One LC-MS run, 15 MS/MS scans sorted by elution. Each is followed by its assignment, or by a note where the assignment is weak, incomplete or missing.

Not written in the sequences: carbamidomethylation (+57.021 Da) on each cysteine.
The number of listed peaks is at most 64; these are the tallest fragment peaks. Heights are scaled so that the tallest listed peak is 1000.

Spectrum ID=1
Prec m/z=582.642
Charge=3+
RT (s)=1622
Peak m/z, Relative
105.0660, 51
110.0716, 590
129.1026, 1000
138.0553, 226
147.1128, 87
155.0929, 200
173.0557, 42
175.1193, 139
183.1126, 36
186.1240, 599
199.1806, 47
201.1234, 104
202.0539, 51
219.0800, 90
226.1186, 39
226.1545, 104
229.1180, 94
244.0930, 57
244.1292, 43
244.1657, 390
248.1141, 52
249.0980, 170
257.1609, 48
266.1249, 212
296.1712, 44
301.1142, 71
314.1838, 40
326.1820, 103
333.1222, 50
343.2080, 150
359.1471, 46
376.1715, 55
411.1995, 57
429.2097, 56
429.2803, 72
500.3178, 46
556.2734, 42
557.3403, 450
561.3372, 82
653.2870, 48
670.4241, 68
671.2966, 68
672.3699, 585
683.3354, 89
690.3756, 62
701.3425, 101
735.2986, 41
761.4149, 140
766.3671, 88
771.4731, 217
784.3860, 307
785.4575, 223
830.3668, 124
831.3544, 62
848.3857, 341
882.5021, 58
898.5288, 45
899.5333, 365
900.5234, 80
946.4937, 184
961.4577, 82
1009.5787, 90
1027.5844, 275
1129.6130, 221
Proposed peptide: IDKENTM(ox)IIDGAGKPK
Probability: 99%
Competing matches: none in contention
Mods: oxidation on M7; Chemical formula: C74H128N20O26S; Theoretical neutral mass: 1744.9029 Da; Cleavages seen: 10 of 15
Peak labels: y1 (147.1128), y2 (244.1657), y4 (429.2803), y5 (500.3178), y6 (557.3403), y7 (672.3699), y8 (785.4575), y9 (898.5288), b2 (229.1180), b6 (701.3425), b7 (848.3857), b8 (961.4577), y1-H2O (129.1026), y2-H2O (226.1545), y11-NH3 (1129.6130), b6-H2O (683.3354), b7-CH4SO (784.3860), b7-H2O (830.3668), b7-NH3 (831.3544), a2 (201.1234), DGA internal (244.0930), AGK internal (257.1609), DGAG internal (301.1142), GAGK internal (314.1838)
Likely also present: AM(ox)NAAESVSIR, charge 2, m/z 582.79; its peaks: y1 (175.1193), b2 (219.0800), b3 (333.1222), y5 (561.3372), y6 (690.3756), y7 (761.4149), y9 (946.4937)

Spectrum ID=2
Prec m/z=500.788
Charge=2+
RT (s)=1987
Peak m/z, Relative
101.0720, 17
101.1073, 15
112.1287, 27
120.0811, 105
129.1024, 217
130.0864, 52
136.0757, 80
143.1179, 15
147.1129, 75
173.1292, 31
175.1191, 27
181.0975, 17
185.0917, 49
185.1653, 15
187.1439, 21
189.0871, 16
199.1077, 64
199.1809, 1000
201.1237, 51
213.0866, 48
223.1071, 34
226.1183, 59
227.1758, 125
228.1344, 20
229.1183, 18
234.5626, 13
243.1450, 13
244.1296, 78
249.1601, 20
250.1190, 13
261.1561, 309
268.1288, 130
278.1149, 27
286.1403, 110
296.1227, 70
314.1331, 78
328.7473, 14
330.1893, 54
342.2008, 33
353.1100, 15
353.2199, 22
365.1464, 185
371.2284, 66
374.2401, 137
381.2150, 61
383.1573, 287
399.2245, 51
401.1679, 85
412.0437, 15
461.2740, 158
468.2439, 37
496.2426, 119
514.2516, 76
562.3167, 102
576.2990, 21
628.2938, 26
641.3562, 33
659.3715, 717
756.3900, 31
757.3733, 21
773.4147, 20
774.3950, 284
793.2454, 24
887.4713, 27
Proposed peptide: IIDPTSINK
Probability: 90%
Competing matches: IIDPTSLNK (10%)
Leucine and isoleucine cannot be told apart here.
Mods: none; Chemical formula: C44H77N11O15; Theoretical neutral mass: 999.5601 Da; Cleavages seen: 8 of 8
Peak labels (top candidate): y1 (147.1129), y2 (261.1561), y3 (374.2401), y4 (461.2740), y5 (562.3167), y6 (659.3715), y6^2+ (330.1893), y7 (774.3950), y8 (887.4713), b2 (227.1758), b3 (342.2008), y1-H2O (129.1024), y1-NH3 (130.0864), y2-H2O (243.1450), y2-NH3 (244.1296), y6-H2O (641.3562), y7-H2O (756.3900), y7-NH3 (757.3733), a2 (199.1809), SI-CO internal (173.1292), PT-H2O internal (181.0975), DP-CO internal (185.0917), TS internal (189.0871), PT internal (199.1077), SI internal (201.1237), DP internal (213.0866), IN internal (228.1344), ID internal (229.1183), PTS-H2O internal (268.1288), PTS internal (286.1403), DPT-H2O internal (296.1227), DPT internal (314.1331), PTSI internal (399.2245), DPTS internal (401.1679), immonium K (101.1073)

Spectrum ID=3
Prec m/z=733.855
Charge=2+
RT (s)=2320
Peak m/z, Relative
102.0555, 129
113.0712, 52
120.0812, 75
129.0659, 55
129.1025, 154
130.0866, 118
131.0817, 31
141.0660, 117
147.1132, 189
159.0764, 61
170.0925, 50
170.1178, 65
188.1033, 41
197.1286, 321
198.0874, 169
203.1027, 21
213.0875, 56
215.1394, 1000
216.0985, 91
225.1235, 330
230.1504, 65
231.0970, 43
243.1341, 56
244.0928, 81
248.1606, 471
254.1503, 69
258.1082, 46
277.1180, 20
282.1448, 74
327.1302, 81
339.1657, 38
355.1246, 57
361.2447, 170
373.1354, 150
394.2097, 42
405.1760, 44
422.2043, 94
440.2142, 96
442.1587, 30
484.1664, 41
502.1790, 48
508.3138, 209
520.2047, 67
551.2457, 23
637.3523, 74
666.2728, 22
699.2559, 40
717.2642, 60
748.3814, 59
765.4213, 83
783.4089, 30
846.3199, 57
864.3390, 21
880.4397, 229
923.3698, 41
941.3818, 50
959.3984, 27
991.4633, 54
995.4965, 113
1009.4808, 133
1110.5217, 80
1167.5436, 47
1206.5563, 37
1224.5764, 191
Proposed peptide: ELGGTEDQEFITK
Probability: 99%
Competing matches: none in contention
Mods: none; Chemical formula: C63H99N15O25; Theoretical neutral mass: 1465.6937 Da; Cleavages seen: 11 of 12
Peak labels: y1 (147.1132), y2 (248.1606), y3 (361.2447), y4 (508.3138), y5 (637.3523), y6 (765.4213), y7 (880.4397), y8 (1009.4808), y9 (1110.5217), y10 (1167.5436), y11 (1224.5764), b2 (243.1341), b9 (959.3984), y1-H2O (129.1025), y1-NH3 (130.0866), y2-H2O (230.1504), y6-NH3 (748.3814), y8-H2O (991.4633), y11-H2O (1206.5563), b2-H2O (225.1235), b3-H2O (282.1448), b4-H2O (339.1657), b5-H2O (440.2142), b9-H2O (941.3818), a1 (102.0555), a2 (215.1394), GT-CO internal (131.0817), GT-H2O internal (141.0660), GT internal (159.0764), GGT-H2O internal (198.0874), TE-CO internal (203.1027), TE-H2O internal (213.0875), GGT internal (216.0985), TE internal (231.0970), DQ internal (244.0928), QE internal (258.1082), EF internal (277.1180), EDQ-H2O internal (355.1246), EDQ internal (373.1354), QEF internal (405.1760), EDQE internal (502.1790), DQEF internal (520.2047), immonium F (120.0812)

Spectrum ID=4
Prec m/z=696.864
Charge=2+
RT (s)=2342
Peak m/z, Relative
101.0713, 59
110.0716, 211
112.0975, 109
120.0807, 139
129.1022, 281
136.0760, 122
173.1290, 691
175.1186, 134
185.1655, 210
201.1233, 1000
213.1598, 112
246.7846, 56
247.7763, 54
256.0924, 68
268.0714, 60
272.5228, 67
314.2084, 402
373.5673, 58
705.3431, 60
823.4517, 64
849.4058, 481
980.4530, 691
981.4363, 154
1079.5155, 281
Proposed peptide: TVLVMGSEGSGISR
Probability: 90%
Competing matches: none in contention
Mods: none; Chemical formula: C57H101N17O21S; Theoretical neutral mass: 1391.7079 Da; Cleavages seen: 5 of 13
Peak labels: y1 (175.1186), y9 (849.4058), y10 (980.4530), y11 (1079.5155), b2 (201.1233), b3 (314.2084), a2 (173.1290), VL-CO internal (185.1655), VL internal (213.1598)

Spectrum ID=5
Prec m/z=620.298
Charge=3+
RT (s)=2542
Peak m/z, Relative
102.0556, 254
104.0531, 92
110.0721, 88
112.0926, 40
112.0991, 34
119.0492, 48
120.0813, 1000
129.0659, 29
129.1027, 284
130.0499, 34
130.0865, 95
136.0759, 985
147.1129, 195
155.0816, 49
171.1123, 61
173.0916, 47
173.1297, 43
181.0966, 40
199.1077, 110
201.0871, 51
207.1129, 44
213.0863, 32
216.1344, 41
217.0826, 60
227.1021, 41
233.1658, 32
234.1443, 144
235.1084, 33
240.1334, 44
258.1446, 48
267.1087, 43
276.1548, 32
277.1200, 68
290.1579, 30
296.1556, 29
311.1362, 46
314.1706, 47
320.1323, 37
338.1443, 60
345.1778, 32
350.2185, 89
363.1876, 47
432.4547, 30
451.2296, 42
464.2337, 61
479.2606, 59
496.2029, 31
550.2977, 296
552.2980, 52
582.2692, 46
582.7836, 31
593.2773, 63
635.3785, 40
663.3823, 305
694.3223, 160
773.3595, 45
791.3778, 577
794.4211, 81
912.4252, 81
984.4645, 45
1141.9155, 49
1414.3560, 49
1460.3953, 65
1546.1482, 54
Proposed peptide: EALEAGAAYAGSSEYIEK
Probability: 90%
Competing matches: none in contention
Mods: none; Chemical formula: C81H123N19O31; Theoretical neutral mass: 1857.8632 Da; Cleavages seen: 6 of 17
Peak labels: y1 (147.1129), y2 (276.1548), y4 (552.2980), y8 (912.4252), y15^2+ (773.3595), b2 (201.0871), b3 (314.1706), y1-H2O (129.1027), y1-NH3 (130.0865), y2-H2O (258.1446), b3-H2O (296.1556), a1 (102.0556), a2 (173.0916), immonium Y (136.0759)

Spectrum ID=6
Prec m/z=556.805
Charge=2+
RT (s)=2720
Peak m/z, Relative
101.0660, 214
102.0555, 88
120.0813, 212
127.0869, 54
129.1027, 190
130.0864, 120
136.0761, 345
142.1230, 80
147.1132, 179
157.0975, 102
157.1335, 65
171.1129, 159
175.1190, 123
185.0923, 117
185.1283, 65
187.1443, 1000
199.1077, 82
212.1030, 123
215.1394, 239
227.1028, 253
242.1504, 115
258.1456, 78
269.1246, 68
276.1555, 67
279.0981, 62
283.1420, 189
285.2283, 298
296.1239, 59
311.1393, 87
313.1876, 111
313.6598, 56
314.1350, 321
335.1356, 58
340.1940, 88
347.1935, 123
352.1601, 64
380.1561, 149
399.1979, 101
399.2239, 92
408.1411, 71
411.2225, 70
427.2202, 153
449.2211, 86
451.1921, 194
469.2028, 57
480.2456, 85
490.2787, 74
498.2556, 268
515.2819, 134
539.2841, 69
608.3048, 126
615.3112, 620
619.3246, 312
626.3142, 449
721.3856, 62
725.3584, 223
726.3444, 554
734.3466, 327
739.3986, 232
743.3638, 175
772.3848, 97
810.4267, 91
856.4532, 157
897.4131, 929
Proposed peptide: GIAVFYVSEK
Probability: 90%
Competing matches: none in contention
Mods: none; Chemical formula: C53H81N11O15; Theoretical neutral mass: 1111.5914 Da; Cleavages seen: 5 of 9
Peak labels: y1 (147.1132), y2 (276.1555), y6 (772.3848), b2 (171.1129), b3 (242.1504), y1-H2O (129.1027), y1-NH3 (130.0864), y2-H2O (258.1456), immonium E (102.0555), immonium F (120.0813), immonium Y (136.0761)
Likely also present: SPEIAQLAIQGPNAEK, charge 3, m/z 555.97; its peaks: b2 (185.0923), b3 (314.1350), y3 (347.1935), b4 (427.2202), b5 (498.2556), y6 (615.3112), b6 (626.3142), b7 (739.3986), y7 (743.3638), y8 (856.4532)

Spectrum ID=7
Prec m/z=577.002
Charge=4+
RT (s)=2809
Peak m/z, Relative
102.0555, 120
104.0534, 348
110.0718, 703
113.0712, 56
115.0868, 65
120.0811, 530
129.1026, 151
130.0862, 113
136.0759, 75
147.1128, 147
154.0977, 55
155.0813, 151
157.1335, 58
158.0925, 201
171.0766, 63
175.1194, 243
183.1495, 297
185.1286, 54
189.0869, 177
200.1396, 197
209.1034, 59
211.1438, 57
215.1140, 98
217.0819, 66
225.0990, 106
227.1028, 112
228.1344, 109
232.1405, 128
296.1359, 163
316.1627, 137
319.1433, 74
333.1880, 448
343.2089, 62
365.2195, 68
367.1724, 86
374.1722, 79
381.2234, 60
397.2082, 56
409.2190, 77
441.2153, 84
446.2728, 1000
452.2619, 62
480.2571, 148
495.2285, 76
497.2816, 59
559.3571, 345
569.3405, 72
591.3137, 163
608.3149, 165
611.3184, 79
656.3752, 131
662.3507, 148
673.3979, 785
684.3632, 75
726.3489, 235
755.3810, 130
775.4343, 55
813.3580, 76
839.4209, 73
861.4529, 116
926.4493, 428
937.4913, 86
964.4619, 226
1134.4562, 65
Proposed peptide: QAAEGENHEWMHMYPEFAK
Probability: 60%
Competing matches: none in contention
Peak labels: y1 (147.1128), y3 (365.2195), y5 (591.3137), y1-H2O (129.1026), y1-NH3 (130.0862), y2-H2O (200.1396), b10-H2O (1134.4562), PEF internal (374.1722), immonium E (102.0555), immonium M (104.0534), immonium H (110.0718), immonium F (120.0811), immonium Y (136.0759)
Likely also present: IASHAQFNGMNLLTGR, charge 3, m/z 577.30; its peaks: y1 (175.1194), b2 (185.1286), y2 (232.1405), y3 (333.1880), b4 (409.2190), y4 (446.2728), b5 (480.2571), y5 (559.3571), b6 (608.3149), y6 (673.3979), b7 (755.3810), b9 (926.4493)

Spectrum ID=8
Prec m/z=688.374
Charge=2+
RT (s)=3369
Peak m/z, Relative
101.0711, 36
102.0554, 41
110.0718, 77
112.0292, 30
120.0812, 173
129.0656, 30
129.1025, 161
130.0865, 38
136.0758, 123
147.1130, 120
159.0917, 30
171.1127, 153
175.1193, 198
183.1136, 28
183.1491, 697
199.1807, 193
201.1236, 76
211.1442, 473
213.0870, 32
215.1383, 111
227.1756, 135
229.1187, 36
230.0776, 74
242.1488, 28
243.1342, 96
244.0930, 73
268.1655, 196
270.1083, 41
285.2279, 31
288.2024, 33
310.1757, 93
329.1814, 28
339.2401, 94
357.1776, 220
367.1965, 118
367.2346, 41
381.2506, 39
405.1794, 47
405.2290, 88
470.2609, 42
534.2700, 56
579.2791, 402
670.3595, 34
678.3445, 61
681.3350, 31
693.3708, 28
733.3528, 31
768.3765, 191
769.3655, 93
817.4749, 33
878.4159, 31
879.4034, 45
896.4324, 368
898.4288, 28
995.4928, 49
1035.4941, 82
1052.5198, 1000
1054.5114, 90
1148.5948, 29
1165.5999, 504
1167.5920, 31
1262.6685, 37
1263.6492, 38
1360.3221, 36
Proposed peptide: LPIGVQSFEVMR
Probability: 99%
Competing matches: none in contention
Mods: none; Chemical formula: C62H102N16O17S; Theoretical neutral mass: 1374.7330 Da; Cleavages seen: 10 of 11
Peak labels: y1 (175.1193), y3 (405.2290), y4 (534.2700), y5 (681.3350), y6 (768.3765), y7 (896.4324), y8 (995.4928), y9 (1052.5198), y10 (1165.5999), y11 (1262.6685), b2 (211.1442), b4 (381.2506), y7-H2O (878.4159), y7-NH3 (879.4034), y9-NH3 (1035.4941), a2 (183.1491), IG internal (171.1127), EV-CO internal (201.1236), EV internal (229.1187), PIG internal (268.1655), PIGV internal (367.2346), immonium Q (101.0711), immonium E (102.0554), immonium F (120.0812)

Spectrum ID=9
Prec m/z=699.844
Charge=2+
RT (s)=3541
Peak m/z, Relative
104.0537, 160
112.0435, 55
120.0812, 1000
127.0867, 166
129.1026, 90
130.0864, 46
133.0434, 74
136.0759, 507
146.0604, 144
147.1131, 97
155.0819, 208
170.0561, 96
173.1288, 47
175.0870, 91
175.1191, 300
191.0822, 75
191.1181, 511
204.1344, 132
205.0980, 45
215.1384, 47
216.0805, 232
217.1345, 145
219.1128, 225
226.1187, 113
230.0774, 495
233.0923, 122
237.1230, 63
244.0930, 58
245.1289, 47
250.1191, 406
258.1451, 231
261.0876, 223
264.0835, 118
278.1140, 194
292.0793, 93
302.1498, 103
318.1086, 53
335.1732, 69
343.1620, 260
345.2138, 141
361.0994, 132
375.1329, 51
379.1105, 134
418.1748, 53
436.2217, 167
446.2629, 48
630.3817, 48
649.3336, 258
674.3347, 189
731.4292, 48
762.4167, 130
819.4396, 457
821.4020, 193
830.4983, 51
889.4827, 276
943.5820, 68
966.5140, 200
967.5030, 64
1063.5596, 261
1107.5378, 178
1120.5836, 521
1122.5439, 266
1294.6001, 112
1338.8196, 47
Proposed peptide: NYGPFGITLMER as its M+1 isotope
Probability: 90%
Competing matches: none in contention
Mods: none; Chemical formula: C63H96N16O18S; Theoretical neutral mass: 1396.6809 Da; Cleavages seen: 7 of 11
Peak labels: y1 (175.1191), y5 (649.3336), y6 (762.4167), y7 (819.4396), y8 (966.5140), y9 (1063.5596), y10 (1120.5836), b2 (278.1140), y3-NH3 (418.1748), b2-NH3 (261.0876), b3-NH3 (318.1086), a2 (250.1191), GP-CO internal (127.0867), GP internal (155.0819), FG internal (205.0980), IT internal (215.1384), PF-CO internal (217.1345), PF internal (245.1289), GPF internal (302.1498), immonium M (104.0537), immonium F (120.0812), immonium Y (136.0759)

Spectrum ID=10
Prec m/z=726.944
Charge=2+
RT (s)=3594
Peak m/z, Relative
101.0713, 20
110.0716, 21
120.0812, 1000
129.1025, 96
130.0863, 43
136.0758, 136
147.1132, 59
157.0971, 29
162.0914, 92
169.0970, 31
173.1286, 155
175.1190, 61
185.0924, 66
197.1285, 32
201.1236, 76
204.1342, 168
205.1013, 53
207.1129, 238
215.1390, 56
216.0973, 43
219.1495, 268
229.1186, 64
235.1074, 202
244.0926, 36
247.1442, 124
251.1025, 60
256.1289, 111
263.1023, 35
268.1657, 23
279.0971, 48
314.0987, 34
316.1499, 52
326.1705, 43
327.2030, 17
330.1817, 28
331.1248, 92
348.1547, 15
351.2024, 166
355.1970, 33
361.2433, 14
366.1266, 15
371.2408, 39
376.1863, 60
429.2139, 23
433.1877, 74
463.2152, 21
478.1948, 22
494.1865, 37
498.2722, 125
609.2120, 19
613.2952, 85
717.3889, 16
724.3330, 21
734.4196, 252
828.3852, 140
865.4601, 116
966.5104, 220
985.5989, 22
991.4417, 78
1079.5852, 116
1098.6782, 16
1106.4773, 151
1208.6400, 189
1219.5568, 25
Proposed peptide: SPAVLAAINGVVTIK
Probability: 90%
Competing matches: none in contention
Mods: none; Chemical formula: C66H117N17O19; Theoretical neutral mass: 1451.8712 Da; Cleavages seen: 6 of 14
Peak labels: y1 (147.1132), y3 (361.2433), y10 (985.5989), y11 (1098.6782), b2 (185.0924), b3 (256.1289), b4 (355.1970), y1-H2O (129.1025), y1-NH3 (130.0863), a2 (157.0971), a4 (327.2030)
Likely also present: FSIDYSQDFFGK, charge 2, m/z 727.34; its peaks: y2 (204.1342), b2 (235.1074), y3 (351.2024), b4 (463.2152), y4 (498.2722), y5 (613.2952), y7 (828.3852), y9 (1106.4773), y10 (1219.5568)

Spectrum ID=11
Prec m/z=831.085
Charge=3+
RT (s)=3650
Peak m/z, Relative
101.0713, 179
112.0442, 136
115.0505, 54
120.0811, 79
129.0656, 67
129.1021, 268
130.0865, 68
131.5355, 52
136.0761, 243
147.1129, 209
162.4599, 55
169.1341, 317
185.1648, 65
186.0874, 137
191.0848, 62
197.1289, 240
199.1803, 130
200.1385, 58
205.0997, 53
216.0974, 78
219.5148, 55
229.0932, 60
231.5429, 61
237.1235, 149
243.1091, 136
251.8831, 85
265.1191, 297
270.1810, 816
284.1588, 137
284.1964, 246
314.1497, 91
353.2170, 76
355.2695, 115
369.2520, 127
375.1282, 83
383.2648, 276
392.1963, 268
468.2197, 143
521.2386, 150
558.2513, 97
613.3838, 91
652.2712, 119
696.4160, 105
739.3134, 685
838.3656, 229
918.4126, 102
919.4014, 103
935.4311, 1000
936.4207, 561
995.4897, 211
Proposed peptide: VGLIVMTITNNSAGGQPVSMENMK
Probability: 90%
Competing matches: none in contention
Mods: none; Chemical formula: C104H179N29O35S3; Theoretical neutral mass: 2490.2281 Da; Cleavages seen: 7 of 23
Peak labels: y1 (147.1129), y3 (392.1963), y4 (521.2386), y6 (739.3134), y8 (935.4311), y8^2+ (468.2197), b3 (270.1810), b4 (383.2648), y1-NH3 (130.0865), y8-NH3 (918.4126), b7-H2O (696.4160), a2 (129.1021), a4 (355.2695), GG internal (115.0505), AG internal (129.0656), PV-CO internal (169.1341), GQ internal (186.0874), PV internal (197.1289), TN internal (216.0974), NN internal (229.0932), GGQ internal (243.1091), PVS internal (284.1588), GLI internal (284.1964), immonium Q (101.0713)

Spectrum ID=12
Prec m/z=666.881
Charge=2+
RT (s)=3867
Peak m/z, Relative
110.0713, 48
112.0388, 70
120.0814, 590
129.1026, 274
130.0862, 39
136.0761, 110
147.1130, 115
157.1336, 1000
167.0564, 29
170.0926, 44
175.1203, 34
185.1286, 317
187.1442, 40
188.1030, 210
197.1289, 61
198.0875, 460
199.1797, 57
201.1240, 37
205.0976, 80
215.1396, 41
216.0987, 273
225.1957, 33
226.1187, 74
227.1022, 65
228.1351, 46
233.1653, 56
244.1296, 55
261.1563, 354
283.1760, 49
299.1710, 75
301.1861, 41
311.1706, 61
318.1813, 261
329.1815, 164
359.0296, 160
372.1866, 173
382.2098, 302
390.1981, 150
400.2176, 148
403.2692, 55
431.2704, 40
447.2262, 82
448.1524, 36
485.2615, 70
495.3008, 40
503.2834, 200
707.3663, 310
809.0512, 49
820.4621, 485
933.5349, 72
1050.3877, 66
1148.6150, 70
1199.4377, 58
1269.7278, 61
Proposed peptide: AINTILGFLENK
Probability: 99%
Competing matches: none in contention
Mods: none; Chemical formula: C61H101N15O18; Theoretical neutral mass: 1331.7449 Da; Cleavages seen: 9 of 11
Peak labels: y1 (147.1130), y2 (261.1563), y3 (390.1981), y4 (503.2834), y6 (707.3663), y7 (820.4621), y8 (933.5349), y10 (1148.6150), b2 (185.1286), b3 (299.1710), b4 (400.2176), y1-H2O (129.1026), y1-NH3 (130.0862), y2-NH3 (244.1296), y3-H2O (372.1866), b4-H2O (382.2098), b5-H2O (495.3008), a2 (157.1336), TI-CO internal (187.1442), NT-CO internal (188.1030), TI-H2O internal (197.1289), NT-H2O internal (198.0875), GF internal (205.0976), TI internal (215.1396), NT internal (216.0987), IN internal (228.1351), INT-H2O internal (311.1706), LGF internal (318.1813), INT internal (329.1815), GFLE internal (447.2262), immonium F (120.0814)

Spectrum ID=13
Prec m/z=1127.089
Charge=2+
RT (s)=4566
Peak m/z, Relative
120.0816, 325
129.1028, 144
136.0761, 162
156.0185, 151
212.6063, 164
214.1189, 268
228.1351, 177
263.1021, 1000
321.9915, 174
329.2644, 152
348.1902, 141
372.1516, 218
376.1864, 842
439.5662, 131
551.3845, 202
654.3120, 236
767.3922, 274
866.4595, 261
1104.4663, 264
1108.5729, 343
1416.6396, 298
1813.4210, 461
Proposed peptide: FDIVNPTSSLALEVLNTYEK
Probability: 90%
Competing matches: none in contention
Mods: none; Chemical formula: C102H161N23O34; Theoretical neutral mass: 2252.1576 Da; Cleavages seen: 5 of 19
Peak labels: y5 (654.3120), y6 (767.3922), y7 (866.4595), b2 (263.1021), b3 (376.1864), y1-H2O (129.1028), a3 (348.1902), VN internal (214.1189), LN internal (228.1351), immonium F (120.0816), immonium Y (136.0761)

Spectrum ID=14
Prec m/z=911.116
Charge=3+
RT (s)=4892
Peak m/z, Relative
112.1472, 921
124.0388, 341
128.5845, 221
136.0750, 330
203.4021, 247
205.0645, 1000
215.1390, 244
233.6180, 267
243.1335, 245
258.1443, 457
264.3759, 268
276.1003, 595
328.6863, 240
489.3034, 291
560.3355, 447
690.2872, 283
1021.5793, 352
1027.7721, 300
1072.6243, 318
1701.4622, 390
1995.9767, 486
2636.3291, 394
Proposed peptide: GM(ox)AWLDTGTYDGLLEASNFIATIQK
Probability: 90%
Competing matches: none in contention
Mods: oxidation on M2; Chemical formula: C122H187N29O40S; Theoretical neutral mass: 2730.3211 Da; Cleavages seen: 6 of 24
Peak labels: y4 (489.3034), y5 (560.3355), y9 (1021.5793), b2 (205.0645), b3 (276.1003), b6 (690.2872), y2-NH3 (258.1443), TI internal (215.1390), LE internal (243.1335), immonium Y (136.0750)

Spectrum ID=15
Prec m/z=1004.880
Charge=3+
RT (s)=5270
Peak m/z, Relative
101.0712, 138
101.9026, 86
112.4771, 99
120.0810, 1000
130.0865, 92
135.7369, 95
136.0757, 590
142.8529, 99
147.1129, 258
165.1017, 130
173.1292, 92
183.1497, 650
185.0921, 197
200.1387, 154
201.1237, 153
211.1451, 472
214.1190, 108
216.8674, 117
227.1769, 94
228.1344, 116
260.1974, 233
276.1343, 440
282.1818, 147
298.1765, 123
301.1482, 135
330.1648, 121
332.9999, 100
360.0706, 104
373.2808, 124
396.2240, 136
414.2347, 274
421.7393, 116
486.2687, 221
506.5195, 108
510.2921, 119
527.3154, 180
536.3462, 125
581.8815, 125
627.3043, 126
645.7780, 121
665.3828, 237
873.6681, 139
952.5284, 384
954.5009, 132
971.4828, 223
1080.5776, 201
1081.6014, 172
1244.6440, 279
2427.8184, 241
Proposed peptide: LSVNILDSELISPIFQYQSTVEYLIK
Probability: 90%
Competing matches: none in contention
Mods: none; Chemical formula: C140H222N30O43; Theoretical neutral mass: 3011.6107 Da; Cleavages seen: 10 of 25
Peak labels: y1 (147.1129), y2 (260.1974), y3 (373.2808), y4 (536.3462), y5 (665.3828), y8 (952.5284), y9 (1080.5776), b2 (201.1237), b4 (414.2347), b5 (527.3154), y1-NH3 (130.0865), b3-H2O (282.1818), b4-H2O (396.2240), b5-NH3 (510.2921), a2 (173.1292), PI-CO internal (183.1497), SP internal (185.0921), NI-CO internal (200.1387), PI internal (211.1451), VN internal (214.1190), IL internal (227.1769), NI internal (228.1344), FQ internal (276.1343), ISP internal (298.1765), SVN internal (301.1482), SEL internal (330.1648), PIFQ internal (486.2687), immonium Q (101.0712), immonium F (120.0810), immonium Y (136.0757)

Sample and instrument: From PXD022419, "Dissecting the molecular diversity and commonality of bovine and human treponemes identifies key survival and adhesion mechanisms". The sample: organism: Treponema pedis; material: cell pellet. For digestion, trypsin was used. Data acquired on Q Exactive.